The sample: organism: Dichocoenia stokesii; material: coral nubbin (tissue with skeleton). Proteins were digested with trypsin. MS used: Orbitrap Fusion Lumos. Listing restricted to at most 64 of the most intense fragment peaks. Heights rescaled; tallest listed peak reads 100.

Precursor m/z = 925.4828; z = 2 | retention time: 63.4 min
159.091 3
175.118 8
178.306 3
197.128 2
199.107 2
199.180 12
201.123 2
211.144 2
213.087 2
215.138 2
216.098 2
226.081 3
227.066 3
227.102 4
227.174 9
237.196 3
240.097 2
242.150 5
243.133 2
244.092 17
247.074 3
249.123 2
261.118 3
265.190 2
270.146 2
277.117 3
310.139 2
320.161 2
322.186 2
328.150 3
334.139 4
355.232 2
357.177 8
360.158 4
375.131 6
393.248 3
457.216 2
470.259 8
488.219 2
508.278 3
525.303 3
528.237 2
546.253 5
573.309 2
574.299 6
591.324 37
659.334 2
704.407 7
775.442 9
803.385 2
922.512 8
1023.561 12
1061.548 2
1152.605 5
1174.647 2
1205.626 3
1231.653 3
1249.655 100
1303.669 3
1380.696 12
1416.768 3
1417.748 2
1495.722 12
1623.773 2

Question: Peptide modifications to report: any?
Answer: Yes, it is modified: oxidation on P6.

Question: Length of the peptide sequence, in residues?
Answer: A total of 16 residues.

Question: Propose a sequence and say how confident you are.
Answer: LLQDMP(+15.99)DVFAIPTAFR (prob. 85%); or LLQDM(+15.99)PDVFAIPTAFR (prob. 15%)

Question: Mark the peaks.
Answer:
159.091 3 ?
175.118 8 y1
178.306 3 ?
197.128 2 ?
199.107 2 internal-PT
199.180 12 a2
201.123 2 ?
211.144 2 internal-IP
213.087 2 ?
215.138 2 ?
216.098 2 internal-QD-CO
226.081 3 ?
227.066 3 ?
227.102 4 ?
227.174 9 b2
237.196 3 ?
240.097 2 ?
242.150 5 internal-LQ
243.133 2 ?
244.092 17 internal-QD
247.074 3 internal-DM
249.123 2 ?
261.118 3 ?
265.190 2 ?
270.146 2 internal-PTA
277.117 3 ?
310.139 2 ?
320.161 2 internal-TAF
322.186 2 y2
328.150 3 internal-P(+15.99)DV
334.139 4 ?
355.232 2 b3
357.177 8 internal-LQD
360.158 4 ?
375.131 6 internal-QDM
393.248 3 ?
457.216 2 ?
470.259 8 b4
488.219 2 internal-LQDM
508.278 3 ?
525.303 3 ?
528.237 2 ?
546.253 5 internal-P(+15.99)DVFA
573.309 2 y5-H2O
574.299 6 y5-NH3
591.324 37 y5
659.334 2 internal-P(+15.99)DVFAI
704.407 7 y6
775.442 9 y7
803.385 2 y14-H2O 2+
922.512 8 y8
1023.561 12 ?
1061.548 2 ?
1152.605 5 ?
1174.647 2 ?
1205.626 3 ?
1231.653 3 y11-H2O
1249.655 100 y11
1303.669 3 ?
1380.696 12 y12
1416.768 3 ?
1417.748 2 ?
1495.722 12 y13
1623.773 2 y14

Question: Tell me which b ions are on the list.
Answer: b2, b3 and b4.

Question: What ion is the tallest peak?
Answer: Assignment for m/z 1249.655: y11, i.e. the last 11 residues (PDVFAIPTAFR), charge 1+.